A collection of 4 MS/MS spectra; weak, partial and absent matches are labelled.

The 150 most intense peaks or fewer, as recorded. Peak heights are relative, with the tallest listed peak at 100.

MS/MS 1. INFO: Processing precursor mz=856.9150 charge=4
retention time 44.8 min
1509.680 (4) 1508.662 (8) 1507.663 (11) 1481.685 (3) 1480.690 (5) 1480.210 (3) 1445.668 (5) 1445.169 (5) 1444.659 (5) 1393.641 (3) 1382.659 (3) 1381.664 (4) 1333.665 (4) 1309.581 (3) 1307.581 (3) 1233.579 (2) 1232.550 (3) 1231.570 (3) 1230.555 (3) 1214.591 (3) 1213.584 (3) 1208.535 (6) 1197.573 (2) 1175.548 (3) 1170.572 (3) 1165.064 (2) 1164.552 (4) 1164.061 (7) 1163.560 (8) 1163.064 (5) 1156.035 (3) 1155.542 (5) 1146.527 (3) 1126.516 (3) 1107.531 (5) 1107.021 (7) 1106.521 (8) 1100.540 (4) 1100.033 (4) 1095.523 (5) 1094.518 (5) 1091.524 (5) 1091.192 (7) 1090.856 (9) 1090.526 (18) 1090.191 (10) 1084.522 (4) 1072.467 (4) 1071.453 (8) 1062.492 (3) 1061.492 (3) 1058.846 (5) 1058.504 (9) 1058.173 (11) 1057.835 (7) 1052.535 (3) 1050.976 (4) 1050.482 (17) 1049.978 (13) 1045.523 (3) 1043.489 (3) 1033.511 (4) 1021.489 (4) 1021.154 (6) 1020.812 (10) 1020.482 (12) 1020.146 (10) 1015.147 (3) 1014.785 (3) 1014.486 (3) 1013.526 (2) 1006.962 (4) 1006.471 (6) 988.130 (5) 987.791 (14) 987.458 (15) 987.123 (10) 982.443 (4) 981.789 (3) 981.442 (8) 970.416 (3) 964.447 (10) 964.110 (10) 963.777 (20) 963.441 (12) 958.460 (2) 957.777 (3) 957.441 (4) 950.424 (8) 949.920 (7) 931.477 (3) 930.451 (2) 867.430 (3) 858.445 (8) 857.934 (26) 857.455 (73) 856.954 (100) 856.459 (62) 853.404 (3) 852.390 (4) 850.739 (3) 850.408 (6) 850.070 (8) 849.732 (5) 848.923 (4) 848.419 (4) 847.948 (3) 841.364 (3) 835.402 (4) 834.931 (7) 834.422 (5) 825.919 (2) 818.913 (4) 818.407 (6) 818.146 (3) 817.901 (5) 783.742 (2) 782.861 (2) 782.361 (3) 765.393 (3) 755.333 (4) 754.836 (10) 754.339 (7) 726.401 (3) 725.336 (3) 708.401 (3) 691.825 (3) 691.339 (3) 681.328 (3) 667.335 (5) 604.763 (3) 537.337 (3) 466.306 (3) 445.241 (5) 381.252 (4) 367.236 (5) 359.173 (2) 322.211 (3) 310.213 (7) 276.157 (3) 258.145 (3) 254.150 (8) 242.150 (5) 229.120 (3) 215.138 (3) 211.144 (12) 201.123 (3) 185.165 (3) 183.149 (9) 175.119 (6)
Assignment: [+57.0215]-VPLVAPEDLRDDIIENAPTTHTEEYSGEEK
Match probability: 0.35
Other possibilities: none close
What each peak is: 254.150 b2; 258.145 y2-H2O; 276.157 y2; 310.213 int. PLV; 367.236 b3; 381.252 int. PLVA; 466.306 b4; 537.337 b5; 604.763 y10++; 754.339 y13++; 754.836 y13++ M+1; 755.333 y13++ M+2; 817.901 y29++++; 818.146 y29++++ M+1; 841.364 y7; 849.732 y22+++; 850.070 y22+++ M+1; 850.408 y22+++ M+2; 850.739 y22+++ M+3; 963.441 y25+++; 963.777 y25+++ M+1; 964.110 y25+++ M+2; 964.447 y25+++ M+3; 970.416 y8; 987.123 y26+++; 987.458 y26+++ M+1; 987.791 y26+++ M+2; 988.130 y26+++ M+3; 1020.146 y27+++; 1020.482 y27+++ M+1; 1020.812 y27+++ M+2; 1021.154 y27+++ M+3; 1057.835 y28+++; 1058.173 y28+++ M+1; 1058.504 y28+++ M+2; 1058.846 y28+++ M+3; 1071.453 y9; 1090.191 y29+++; 1090.526 y29+++ M+1; 1090.856 y29+++ M+2; 1091.192 y29+++ M+3; 1208.535 y21-H2O++; 1309.581 y11; 1444.659 y25++; 1445.169 y25++ M+1; 1445.668 y25++ M+2; 1480.210 y26++; 1507.663 y13; 1508.662 y13 M+1

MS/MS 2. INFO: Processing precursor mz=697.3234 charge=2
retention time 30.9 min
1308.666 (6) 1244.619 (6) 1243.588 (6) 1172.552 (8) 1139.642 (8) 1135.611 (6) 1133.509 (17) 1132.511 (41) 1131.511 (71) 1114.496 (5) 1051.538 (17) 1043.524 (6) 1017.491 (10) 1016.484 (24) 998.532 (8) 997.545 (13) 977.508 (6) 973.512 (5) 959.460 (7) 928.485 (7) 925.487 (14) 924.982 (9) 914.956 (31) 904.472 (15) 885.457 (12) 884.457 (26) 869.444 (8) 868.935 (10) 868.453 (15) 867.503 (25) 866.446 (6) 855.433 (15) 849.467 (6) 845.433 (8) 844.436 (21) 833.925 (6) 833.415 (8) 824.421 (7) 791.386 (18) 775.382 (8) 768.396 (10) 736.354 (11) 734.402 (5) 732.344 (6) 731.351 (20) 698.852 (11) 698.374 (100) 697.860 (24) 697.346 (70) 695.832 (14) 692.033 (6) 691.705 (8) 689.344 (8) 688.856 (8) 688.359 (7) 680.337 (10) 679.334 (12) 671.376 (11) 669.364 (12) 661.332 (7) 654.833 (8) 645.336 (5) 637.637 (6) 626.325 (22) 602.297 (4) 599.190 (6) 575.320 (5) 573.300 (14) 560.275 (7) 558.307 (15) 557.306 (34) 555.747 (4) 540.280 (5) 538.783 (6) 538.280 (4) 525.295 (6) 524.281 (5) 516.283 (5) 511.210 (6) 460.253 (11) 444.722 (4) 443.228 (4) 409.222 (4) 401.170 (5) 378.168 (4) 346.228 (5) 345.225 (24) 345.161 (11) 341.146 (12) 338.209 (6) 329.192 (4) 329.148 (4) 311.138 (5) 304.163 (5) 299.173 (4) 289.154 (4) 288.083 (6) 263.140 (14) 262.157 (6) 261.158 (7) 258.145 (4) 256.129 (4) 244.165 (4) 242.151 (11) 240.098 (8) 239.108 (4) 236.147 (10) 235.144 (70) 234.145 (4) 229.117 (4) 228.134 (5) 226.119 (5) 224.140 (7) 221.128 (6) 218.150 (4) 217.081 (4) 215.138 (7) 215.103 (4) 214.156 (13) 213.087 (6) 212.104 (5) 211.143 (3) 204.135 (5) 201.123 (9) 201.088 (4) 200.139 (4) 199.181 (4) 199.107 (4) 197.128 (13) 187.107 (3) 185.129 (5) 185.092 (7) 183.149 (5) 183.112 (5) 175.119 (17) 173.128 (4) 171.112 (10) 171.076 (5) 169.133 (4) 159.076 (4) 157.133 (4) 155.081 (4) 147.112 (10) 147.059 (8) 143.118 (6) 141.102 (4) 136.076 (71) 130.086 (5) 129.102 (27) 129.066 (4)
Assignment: YVDGDLC[+71.0371]PDGIR
Match probability: 0.90
Other possibilities: none close
Modified residues: propionamide on C7
Theoretical neutral mass: 1392.6344 Da
What each peak is: 136.076 imm Y; 175.119 y1; 235.144 a2; 236.147 a2 M+1; 263.140 b2; 288.083 int. DGD; 345.225 y3; 346.228 y3 M+1; 378.168 b3; 401.170 int. DGDL; 443.228 y4-NH3; 460.253 y4; 540.280 y5-NH3; 557.306 y5; 558.307 y5 M+1; 731.351 y6; 844.436 y7; 845.433 y7 M+1; 959.460 y8; 1016.484 y9; 1017.491 y9 M+1; 1131.511 y10; 1132.511 y10 M+1; 1133.509 y10 M+2

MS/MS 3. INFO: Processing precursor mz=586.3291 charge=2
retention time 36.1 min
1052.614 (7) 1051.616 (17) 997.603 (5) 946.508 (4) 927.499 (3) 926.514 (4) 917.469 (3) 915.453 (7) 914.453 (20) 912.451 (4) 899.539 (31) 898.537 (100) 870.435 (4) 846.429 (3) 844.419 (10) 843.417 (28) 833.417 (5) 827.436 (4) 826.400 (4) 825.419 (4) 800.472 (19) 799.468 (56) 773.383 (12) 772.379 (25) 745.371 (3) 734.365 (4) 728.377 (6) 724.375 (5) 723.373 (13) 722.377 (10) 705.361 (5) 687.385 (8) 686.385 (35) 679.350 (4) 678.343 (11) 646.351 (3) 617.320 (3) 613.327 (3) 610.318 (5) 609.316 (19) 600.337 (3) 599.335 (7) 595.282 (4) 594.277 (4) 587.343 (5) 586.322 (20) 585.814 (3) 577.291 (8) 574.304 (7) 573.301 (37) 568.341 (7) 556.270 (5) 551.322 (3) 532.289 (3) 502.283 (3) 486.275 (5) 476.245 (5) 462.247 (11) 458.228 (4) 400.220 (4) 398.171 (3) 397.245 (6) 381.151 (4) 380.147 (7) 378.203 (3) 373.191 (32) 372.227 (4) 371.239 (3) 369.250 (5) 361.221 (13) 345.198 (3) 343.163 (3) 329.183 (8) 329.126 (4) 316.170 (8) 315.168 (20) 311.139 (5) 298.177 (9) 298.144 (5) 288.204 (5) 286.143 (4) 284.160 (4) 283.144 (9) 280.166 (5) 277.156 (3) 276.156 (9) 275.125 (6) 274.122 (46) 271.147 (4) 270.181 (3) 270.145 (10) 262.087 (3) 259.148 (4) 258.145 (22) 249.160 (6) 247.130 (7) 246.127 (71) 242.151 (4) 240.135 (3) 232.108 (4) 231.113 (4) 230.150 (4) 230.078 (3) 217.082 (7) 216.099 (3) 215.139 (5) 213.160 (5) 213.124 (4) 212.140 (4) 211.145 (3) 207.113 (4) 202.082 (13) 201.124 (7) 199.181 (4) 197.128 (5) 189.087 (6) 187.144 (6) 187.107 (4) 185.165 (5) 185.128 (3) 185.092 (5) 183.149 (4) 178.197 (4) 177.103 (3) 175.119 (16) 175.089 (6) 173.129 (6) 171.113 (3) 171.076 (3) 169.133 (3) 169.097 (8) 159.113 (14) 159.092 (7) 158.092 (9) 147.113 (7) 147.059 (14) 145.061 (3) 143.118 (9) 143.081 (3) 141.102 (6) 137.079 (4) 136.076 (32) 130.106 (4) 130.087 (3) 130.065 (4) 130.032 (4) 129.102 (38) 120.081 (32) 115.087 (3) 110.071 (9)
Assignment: C[+71.0371]VVILPDSVR
Match probability: 0.90
Other possibilities: none close
Modified residues: propionamide on C1
Theoretical neutral mass: 1170.6431 Da
What each peak is: 147.059 a1; 158.092 y1-NH3; 175.119 y1; 246.127 a2; 247.130 a2 M+1; 274.122 b2; 275.125 b2 M+1; 345.198 a3; 361.221 y3; 373.191 b3; 476.245 y4; 486.275 b4; 556.270 y5-NH3; 573.301 y5; 574.304 y5 M+1; 686.385 y6; 687.385 y6 M+1; 799.468 y7; 800.472 y7 M+1; 898.537 y8; 899.539 y8 M+1; 997.603 y9

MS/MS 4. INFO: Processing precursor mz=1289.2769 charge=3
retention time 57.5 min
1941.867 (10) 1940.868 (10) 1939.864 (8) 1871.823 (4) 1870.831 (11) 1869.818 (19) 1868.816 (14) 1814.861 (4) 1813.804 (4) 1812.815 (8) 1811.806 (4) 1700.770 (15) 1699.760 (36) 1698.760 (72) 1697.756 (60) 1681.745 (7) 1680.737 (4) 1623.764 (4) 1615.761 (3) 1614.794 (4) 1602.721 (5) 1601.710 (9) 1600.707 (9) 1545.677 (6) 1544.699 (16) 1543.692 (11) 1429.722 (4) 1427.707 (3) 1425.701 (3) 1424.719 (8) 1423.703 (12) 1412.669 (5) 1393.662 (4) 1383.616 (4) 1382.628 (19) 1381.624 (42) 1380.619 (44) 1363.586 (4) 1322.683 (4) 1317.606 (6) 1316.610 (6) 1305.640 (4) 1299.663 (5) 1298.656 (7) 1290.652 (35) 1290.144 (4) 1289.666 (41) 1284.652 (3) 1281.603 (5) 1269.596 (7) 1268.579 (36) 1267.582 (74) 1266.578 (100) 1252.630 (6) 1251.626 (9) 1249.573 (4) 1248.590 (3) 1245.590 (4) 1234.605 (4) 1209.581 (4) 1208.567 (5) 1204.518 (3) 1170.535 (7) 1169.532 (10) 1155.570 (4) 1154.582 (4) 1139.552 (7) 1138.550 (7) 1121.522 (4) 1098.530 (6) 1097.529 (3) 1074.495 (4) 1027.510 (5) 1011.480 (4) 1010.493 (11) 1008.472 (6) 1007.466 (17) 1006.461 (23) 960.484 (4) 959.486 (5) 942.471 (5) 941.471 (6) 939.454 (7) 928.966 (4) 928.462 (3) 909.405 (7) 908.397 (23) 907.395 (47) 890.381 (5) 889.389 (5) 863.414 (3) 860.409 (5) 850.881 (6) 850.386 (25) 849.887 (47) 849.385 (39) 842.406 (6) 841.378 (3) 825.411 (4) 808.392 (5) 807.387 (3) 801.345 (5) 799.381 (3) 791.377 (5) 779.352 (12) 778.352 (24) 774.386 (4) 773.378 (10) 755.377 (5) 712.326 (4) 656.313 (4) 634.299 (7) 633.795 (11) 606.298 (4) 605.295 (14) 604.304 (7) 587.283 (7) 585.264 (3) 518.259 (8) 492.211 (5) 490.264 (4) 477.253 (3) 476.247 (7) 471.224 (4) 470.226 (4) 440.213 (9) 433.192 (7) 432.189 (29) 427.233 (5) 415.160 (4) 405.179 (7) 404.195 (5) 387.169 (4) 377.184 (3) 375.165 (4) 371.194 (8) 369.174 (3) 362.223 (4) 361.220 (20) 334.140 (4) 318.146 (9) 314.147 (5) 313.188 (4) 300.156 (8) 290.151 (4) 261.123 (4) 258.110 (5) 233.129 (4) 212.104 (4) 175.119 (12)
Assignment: IADAFSPASVDNQLNAQLAAGNPGYNPYVEC[+71.0371]QDSVR
Match probability: 0.90
Other possibilities: none close
Modified residues: propionamide on C31
Theoretical neutral mass: 3864.8013 Da
What each peak is: 175.119 y1; 212.104 int. NP; 233.129 int. PY-CO; 258.110 int. ADA; 261.123 int. PY; 300.156 b3; 313.188 int. AQL; 314.147 int. NAQ; 318.146 int. PGY; 334.140 int. DAF; 361.220 y3; 362.223 y3 M+1; 371.194 b4; 375.165 int. YNP; 405.179 int. ADAF; 427.233 int. QLNA; 432.189 int. NPGY; 433.192 int. NPGY M+1; 470.226 int. PASVD; 476.247 y4; 477.253 y4 M+1; 490.264 a5; 518.259 b5; 585.264 y9++; 587.283 b6-H2O; 604.304 y5; 605.295 b6; 606.298 b6 M+1; 633.795 y10++; 634.299 y10++ M+1; 755.377 b8-H2O; 773.378 b8; 774.386 b8 M+1; 778.352 y6; 779.352 y6 M+1; 842.406 b9-H2O; 849.385 y14++; 849.887 y14++ M+1; 850.386 y14++ M+2; 850.881 y14++ M+3; 860.409 b9; 889.389 y7-H2O; 890.381 y7-NH3; 907.395 y7; 908.397 y7 M+1; 909.405 y7 M+2; 941.471 b10-H2O; 942.471 b10-H2O M+1; 959.486 b10; 960.484 b10 M+1; 1006.461 y8; 1007.466 y8 M+1; 1008.472 y8 M+2; 1074.495 b11; 1169.532 y9; 1170.535 y9 M+1; 1266.578 y10; 1267.582 y10 M+1; 1268.579 y10 M+2; 1316.610 b13; 1317.606 b13 M+1; 1363.586 y11-NH3; 1380.619 y11; 1381.624 y11 M+1; 1382.628 y11 M+2; 1412.669 b14-NH3; 1543.692 y12; 1544.699 y12 M+1; 1600.707 y13; 1601.710 y13 M+1; 1602.721 y13 M+2; 1614.794 b16; 1680.737 y14-NH3; 1681.745 y14-NH3 M+1; 1697.756 y14; 1698.760 y14 M+1; 1699.760 y14 M+2; 1700.770 y14 M+3; 1811.806 y15; 1812.815 y15 M+1; 1813.804 y15 M+2; 1868.816 y16; 1869.818 y16 M+1; 1870.831 y16 M+2; 1871.823 y16 M+3; 1939.864 y17; 1940.868 y17 M+1; 1941.867 y17 M+2

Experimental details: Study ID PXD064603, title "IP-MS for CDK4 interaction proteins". Sample from Homo sapiens. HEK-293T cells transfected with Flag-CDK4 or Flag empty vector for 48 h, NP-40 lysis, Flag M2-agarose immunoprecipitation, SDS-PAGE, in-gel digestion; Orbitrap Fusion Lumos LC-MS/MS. Recorded for this sample: strain: HEK-293T; material: cells; genotype: Flag-CDK4 overexpression; treatment: anti-Flag immunoprecipitation; time: 48 h after transfection; extract: Flag M2-agarose pull-down, SDS-PAGE. For digestion, trypsin was used. Instrument: Orbitrap Fusion Lumos; fragmentation: HCD.